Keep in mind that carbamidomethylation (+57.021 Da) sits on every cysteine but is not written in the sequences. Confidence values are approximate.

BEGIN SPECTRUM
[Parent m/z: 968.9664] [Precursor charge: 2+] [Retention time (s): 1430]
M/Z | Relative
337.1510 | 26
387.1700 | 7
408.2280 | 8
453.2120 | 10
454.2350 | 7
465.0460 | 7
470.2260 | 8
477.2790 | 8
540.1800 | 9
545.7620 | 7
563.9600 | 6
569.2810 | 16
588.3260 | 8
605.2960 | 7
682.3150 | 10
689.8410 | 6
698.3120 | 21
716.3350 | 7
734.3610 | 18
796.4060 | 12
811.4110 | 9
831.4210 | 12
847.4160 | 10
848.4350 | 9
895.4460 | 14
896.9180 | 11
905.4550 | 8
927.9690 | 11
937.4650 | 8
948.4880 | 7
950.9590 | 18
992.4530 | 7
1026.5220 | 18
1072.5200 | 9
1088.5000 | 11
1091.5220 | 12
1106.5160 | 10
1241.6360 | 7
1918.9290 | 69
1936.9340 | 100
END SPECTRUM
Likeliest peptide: unassigned
Precursor neutral mass: 1935.918 Da

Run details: Enzyme used for proteolysis: trypsin. Spectra were acquired on Q Exactive.